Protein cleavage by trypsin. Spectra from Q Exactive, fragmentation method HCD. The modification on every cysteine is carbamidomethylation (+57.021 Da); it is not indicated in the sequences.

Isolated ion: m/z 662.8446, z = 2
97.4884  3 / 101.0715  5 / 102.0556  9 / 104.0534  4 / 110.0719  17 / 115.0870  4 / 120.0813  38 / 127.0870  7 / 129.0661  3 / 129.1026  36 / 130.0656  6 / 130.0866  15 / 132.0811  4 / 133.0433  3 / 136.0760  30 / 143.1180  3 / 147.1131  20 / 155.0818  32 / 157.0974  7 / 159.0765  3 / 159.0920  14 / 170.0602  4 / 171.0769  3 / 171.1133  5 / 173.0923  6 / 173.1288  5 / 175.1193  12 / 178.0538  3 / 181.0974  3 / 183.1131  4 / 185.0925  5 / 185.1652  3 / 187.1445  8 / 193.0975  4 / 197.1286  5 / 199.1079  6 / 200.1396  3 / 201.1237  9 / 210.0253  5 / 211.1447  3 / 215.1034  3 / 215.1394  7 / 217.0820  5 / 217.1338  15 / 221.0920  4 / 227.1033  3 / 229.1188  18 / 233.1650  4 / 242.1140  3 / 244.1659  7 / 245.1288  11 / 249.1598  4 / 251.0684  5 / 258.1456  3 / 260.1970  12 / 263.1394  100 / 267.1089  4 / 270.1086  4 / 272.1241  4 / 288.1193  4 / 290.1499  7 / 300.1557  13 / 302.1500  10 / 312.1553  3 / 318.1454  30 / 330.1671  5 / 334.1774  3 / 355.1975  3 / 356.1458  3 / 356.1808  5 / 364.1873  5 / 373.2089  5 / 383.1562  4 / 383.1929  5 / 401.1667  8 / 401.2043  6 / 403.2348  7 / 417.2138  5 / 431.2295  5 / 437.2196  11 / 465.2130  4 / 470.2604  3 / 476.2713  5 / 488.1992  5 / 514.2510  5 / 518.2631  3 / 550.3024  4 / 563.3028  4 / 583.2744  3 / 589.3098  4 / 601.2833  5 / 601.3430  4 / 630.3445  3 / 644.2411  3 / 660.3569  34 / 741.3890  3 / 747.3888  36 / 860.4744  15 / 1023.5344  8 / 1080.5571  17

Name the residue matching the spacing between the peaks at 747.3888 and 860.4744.
The residue mass of leucine or isoleucine (L/I) is 113.0841, which matches the gap of 113.0856.

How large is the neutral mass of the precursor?
1323.675 Da = 2 × (m/z − 1.00728).

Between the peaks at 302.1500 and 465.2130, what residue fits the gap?
Gap 163.0630: tyrosine (Y), residue mass 163.0633.

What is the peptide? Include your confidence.
#1 FPGYLSPSSEIK	99%

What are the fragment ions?
147.1131 y1 | 260.1970 y2 | 476.2713 y4 | 563.3028 y5 | 660.3569 y6 | 747.3888 y7 | 860.4744 y8 | 1023.5344 y9 | 1080.5571 y10 | 589.3098 y11 2+ | 245.1288 b2 | 302.1500 b3 | 465.2130 b4 | 129.1026 y1-H2O | 130.0866 y1-NH3 | 217.1338 a2 | 437.2196 a4 | 272.1241 SPS internal | 312.1553 SEI-H2O internal | 318.1454 PGY internal | 330.1671 SEI internal | 334.1774 GYL internal | 364.1873 YLS internal | 401.1667 PSSE internal | 431.2295 PGYL internal | 514.2510 PSSEI internal | 518.2631 PGYLS internal | 102.0556 E immonium | 120.0813 F immonium | 136.0760 Y immonium

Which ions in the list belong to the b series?
b2, b3 and b4.

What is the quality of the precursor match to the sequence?
Calculation gives m/z 662.8428, hence an error of +2.7 ppm.

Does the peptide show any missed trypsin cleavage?
Zero missed sites.